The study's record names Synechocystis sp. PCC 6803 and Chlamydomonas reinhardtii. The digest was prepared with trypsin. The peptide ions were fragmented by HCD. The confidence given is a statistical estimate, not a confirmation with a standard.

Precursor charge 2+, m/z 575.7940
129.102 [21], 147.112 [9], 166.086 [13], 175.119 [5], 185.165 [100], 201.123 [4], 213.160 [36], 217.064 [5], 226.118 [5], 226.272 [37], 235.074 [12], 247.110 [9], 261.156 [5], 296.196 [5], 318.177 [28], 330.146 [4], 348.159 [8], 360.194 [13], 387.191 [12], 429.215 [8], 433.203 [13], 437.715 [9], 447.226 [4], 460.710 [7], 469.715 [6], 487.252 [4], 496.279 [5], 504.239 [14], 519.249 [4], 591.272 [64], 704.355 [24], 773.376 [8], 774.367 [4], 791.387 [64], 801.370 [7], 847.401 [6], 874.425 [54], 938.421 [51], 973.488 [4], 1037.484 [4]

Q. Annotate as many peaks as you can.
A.
y1+ 147.112
y2+ 261.156
y3+ 318.177
y4+ 433.203
y5+ 504.239
y6+ 591.272
y7+ 704.355
y8+ 791.387
y9+ 938.421
y9++ 469.715
y10+ 1037.484
y10++ 519.249
b2+ 213.160
b3+ 360.194
b4+ 447.226
y1-H2O+ 129.102
y8-H2O+ 773.376
y8-NH3+ 774.367
y8-H2O++ 387.191
y9-CH4SO+ 874.425
y9-CH4SO++ 437.715
y9-H2O++ 460.710
y10-CH4SO+ 973.488
y10-CH4SO++ 487.252
b3-CH4SO+ 296.196
b4-H2O+ 429.215
a2+ 185.165
int(SI) 201.123
int(M[+15.9949]S-H2O) 217.064
int(M[+15.9949]S) 235.074
int(VM[+15.9949]) 247.110
int(M[+15.9949]SI-H2O) 330.146
int(M[+15.9949]SI) 348.159

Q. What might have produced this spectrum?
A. LVM[+15.9949]SISADGNK - 0.99

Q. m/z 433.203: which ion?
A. m/z 433.203 is assigned as y4+, that is, the last 4 residues (DGNK), charge 1+.

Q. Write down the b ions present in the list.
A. b2, b3 and b4.

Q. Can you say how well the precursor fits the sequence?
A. Theory gives m/z 575.7923; the error is then +3.0 ppm.